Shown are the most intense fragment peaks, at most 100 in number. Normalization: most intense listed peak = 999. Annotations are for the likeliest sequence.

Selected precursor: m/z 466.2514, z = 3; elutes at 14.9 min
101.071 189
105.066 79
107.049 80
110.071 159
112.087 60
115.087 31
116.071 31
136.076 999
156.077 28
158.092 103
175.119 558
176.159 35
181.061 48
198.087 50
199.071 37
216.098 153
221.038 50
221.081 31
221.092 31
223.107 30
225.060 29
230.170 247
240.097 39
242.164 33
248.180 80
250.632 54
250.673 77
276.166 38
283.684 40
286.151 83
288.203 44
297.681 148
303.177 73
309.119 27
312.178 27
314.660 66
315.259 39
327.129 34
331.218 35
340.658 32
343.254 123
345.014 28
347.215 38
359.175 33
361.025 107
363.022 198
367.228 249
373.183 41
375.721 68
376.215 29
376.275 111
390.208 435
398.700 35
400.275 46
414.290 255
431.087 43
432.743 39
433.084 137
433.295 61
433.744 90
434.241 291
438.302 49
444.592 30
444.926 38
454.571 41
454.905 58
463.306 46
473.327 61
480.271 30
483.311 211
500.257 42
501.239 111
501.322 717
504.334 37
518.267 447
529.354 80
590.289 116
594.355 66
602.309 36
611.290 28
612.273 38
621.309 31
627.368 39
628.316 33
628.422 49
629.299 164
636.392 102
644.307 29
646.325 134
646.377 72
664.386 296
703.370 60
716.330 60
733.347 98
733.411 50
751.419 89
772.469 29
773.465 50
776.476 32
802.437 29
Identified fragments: {"175.119": "y1", "303.177": "y2", "390.208": "y3", "518.267": "y4", "646.325": "y5", "343.254": "b1", "414.290": "b2", "501.322": "b3", "664.386": "b4", "751.419": "b5", "158.092": "y1-NH3", "286.151": "y2-NH3", "373.183": "y3-NH3", "500.257": "y4-H2O", "501.239": "y4-NH3", "250.632": "y4-H2O²⁺", "628.316": "y5-H2O", "629.299": "y5-NH3", "314.660": "y5-H2O²⁺", "716.330": "y6-NH3", "483.311": "b3-H2O", "646.377": "b4-H2O", "733.411": "b5-H2O", "315.259": "a1", "473.327": "a3", "636.392": "a4", "198.087": "internal SQ-H2O", "216.098": "internal SQ", "101.071": "immonium Q", "112.087": "immonium R-NH3", "136.076": "immonium Y", "230.170": "tag ion"}
Peptide call: [TMT6plex]-IASYSQQSQR (confidence 99%)
Monoisotopic mass: 1395.7309 Da
Mass error: +1.0 ppm
Backbone bonds with an ion: 9 of 9
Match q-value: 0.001
Protein's organism: Oceanidesulfovibrio marinus

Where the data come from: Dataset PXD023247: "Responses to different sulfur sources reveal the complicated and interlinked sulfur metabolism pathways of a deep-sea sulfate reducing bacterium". The sample was obtained from Oceanidesulfovibrio marinus. Conditions of this sample: run type: fraction series; strain: CS1; material: cells. Proteins were digested with trypsin. Mass spectrometer Q Exactive Plus, fragmentation HCD.